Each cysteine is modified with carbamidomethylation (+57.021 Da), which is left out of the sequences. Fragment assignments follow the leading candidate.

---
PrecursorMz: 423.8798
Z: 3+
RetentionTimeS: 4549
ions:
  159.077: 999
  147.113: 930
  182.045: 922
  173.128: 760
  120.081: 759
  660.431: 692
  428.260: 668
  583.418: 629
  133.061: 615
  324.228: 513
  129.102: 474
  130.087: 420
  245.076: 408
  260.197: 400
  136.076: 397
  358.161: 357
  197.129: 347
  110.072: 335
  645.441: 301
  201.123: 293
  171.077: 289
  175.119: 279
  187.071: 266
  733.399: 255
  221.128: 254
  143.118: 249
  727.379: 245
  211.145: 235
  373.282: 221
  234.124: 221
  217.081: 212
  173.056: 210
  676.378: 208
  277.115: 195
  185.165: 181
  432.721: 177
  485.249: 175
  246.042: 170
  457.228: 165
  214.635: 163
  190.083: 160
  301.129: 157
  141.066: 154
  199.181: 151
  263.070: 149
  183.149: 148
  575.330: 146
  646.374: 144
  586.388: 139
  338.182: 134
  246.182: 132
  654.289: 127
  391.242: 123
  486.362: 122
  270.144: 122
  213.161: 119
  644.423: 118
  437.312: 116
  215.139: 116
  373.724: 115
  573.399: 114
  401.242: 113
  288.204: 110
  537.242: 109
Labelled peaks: 175.119 = y(1) | 338.182 = y(2) | 485.249 = y(3) | 727.379 = y(5) | 432.721 = y(6)^2 | 654.289 = b(5)-H2O | 215.139 = a(2) | 110.072 = imm(H) | 120.081 = imm(F) | 136.076 = imm(Y)
Candidate: EIYHELFYR
Confidence: more likely than not

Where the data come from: The proteins underwent trypsin digestion. Fragmentation mode: HCD.